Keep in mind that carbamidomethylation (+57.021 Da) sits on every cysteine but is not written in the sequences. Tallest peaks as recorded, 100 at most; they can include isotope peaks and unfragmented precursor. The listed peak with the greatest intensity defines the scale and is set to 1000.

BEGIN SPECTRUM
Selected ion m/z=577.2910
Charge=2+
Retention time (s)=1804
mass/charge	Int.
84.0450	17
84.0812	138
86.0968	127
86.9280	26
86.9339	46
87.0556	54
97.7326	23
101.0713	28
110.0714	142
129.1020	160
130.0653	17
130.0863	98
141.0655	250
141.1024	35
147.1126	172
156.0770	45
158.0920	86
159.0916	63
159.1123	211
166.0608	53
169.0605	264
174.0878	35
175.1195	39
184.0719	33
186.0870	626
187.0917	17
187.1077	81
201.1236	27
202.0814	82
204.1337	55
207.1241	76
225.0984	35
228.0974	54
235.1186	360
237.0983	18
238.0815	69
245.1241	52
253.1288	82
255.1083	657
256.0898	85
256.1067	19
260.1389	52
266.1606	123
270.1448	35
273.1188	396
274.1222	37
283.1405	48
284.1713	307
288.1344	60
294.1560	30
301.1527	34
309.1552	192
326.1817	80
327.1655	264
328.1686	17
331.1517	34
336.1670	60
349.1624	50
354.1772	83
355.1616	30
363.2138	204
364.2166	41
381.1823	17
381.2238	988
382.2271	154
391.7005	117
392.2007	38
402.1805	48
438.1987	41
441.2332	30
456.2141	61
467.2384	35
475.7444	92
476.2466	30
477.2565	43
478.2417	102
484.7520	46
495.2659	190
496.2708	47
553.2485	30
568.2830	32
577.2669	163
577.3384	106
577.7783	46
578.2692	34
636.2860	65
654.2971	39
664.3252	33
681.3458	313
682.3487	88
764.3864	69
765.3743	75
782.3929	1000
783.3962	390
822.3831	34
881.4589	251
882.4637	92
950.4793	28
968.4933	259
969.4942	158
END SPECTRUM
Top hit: ANSVTWNPHK
P(correct): 0.99
Other contenders: -
Modified residues: none; Chemical formula: C51H76N16O15; Calculated mass: 1152.5676 Da; Precursor error: -0.1 ppm; Matched intensity: 79%; Bonds covered: 8 of 9; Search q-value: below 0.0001; Measured neutral mass: 1152.567 Da; Residues the ladder does not order: A1-N2
Annotated peaks: 782.3929 y6, 381.2238 y3, 255.1083 b3-H2O, 186.0870 b2, 273.1188 b3, 783.3962 y6 isotope, 235.1186 PH internal, 681.3458 y5, 284.1713 y2, 169.0605 b2-NH3, 968.4933 y8, 881.4589 y7, 159.1123 SV-CO internal, 363.2138 y3-H2O, 495.2659 y4, 147.1126 y1, 129.1020 y1-H2O, 969.4942 y8 isotope, 382.2271 y3 isotope, 110.0714 imm(H), 84.0812 imm(K-NH3), 266.1606 y2-H2O, 391.7005 y6++, 478.2417 y4-NH3, 130.0863 y1-NH3, 475.7444 y8-H2O++, 882.4637 y7 isotope, 682.3487 y5 isotope, 158.0920 a2, 256.0898 b3-NH3, 354.1772 b4-H2O, 202.0814 NS internal, 187.1077 SV internal, 207.1241 PH-CO internal, 764.3864 y6-H2O, 159.0916 imm(W), 288.1344 TW internal, 87.0556 imm(N), 260.1389 TW-CO internal, 245.1241 a3, 349.1624 NPH internal, 283.1405 NSV-H2O internal, 496.2708 y4 isotope, 484.7520 y8++, 477.2565 y4-H2O, 364.2166 y3-H2O isotope, 392.2007 y6++ isotope, 274.1222 b3 isotope, 174.0878 NS-CO internal, 301.1527 NSV internal, 664.3252 y5-NH3, 184.0719 NS-H2O internal, 568.2830 prec-H2O++, 476.2466 y8-H2O++ isotope, 441.2332 y7++, 355.1616 b4-NH3, 950.4793 y8-H2O, 201.1236 VT internal, 187.0917 b2 isotope

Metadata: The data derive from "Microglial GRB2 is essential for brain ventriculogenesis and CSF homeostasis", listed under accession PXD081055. The sample was prepared from Mus musculus. Sample conditions: material: whole brain; genotype: microglia-specific Grb2 knockout (Cx3cr1-Cre Grb2 fl/fl); health: hydrocephalus. Peptides were produced with trypsin as the protease. Data were collected with HCD fragmentation on Q Exactive Plus.